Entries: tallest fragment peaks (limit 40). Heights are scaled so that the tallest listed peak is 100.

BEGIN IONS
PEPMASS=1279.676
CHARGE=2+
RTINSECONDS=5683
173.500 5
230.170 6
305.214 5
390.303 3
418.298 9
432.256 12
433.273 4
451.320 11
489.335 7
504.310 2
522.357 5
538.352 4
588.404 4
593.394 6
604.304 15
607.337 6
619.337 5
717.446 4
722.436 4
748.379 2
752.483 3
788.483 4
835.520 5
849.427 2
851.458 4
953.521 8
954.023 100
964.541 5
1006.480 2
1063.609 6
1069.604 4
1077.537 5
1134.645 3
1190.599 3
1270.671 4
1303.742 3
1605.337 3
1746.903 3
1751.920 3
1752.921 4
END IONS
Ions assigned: 305.21 (whole tag), 433.27 (b1), 451.32 (y1), 504.31 (b2), 522.36 (y2), 593.39 (y3), 619.34 (b3), 722.44 (y4), 748.38 (b4), 835.52 (y5), 849.43 (b5), 1077.54 (b7), 1270.67 (precursor-18^2+)
Best candidate: [TMTpro]-QADETLDFEEQILEAAK[TMTpro]
Probability: 99%
Modified residues: a TMTpro tag on the N-terminus and a TMTpro tag on K17; Calculated mass: 2557.3409 Da; Matched intensity: 21%; Backbone bonds with an ion: 11 of 16; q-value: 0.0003; Neutral mass: 2557.337 Da; Stretches of unproven order: L6-D7, F8-I12

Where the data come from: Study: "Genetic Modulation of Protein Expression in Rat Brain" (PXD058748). Sample from Rattus norvegicus. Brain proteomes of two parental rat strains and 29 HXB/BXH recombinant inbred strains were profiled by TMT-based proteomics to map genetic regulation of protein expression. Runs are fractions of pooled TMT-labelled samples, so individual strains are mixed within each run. Sample conditions: material: whole brain. Protein cleavage by trypsin. Precursors were fragmented using HCD; instrument: Orbitrap Fusion.